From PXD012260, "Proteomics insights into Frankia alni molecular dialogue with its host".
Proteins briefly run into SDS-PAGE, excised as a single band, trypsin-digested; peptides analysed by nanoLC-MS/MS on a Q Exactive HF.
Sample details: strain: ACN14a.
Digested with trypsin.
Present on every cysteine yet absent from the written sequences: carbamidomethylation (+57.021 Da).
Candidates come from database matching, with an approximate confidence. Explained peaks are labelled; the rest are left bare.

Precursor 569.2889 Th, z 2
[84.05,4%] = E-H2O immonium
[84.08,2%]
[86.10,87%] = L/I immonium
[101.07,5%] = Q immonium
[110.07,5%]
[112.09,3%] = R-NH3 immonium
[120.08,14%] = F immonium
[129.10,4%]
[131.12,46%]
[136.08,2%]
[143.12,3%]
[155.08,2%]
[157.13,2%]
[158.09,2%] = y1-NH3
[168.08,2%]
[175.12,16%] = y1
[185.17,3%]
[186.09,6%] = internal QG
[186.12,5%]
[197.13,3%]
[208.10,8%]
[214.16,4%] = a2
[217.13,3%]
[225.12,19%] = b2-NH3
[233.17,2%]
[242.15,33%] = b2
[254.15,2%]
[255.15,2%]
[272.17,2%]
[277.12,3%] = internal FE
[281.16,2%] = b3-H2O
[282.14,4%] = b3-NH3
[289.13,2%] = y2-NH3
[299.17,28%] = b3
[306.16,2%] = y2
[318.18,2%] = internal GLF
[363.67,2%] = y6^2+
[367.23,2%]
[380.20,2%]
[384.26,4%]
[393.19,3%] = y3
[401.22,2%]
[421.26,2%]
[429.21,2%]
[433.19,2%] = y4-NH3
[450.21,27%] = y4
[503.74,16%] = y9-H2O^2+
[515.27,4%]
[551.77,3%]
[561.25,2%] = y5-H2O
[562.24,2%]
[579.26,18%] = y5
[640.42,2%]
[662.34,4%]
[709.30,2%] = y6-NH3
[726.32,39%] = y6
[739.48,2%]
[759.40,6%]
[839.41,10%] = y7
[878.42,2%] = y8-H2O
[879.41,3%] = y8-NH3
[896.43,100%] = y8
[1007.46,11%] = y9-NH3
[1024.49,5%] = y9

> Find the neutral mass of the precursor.
The neutral mass is 1136.563 Da, from (m/z − 1.00728) × 2.

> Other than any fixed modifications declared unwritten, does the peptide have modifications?
No, none to report.

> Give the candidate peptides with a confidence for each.
LQGLFEGSMR
Confidence: almost certain, 99%
Probably mixed in: VLAHVGPSGQPFGWPR [z=3] - 272.17 [y2], 421.26 [b4], 515.27 [y4], 662.34 [y5], 759.40 [y6]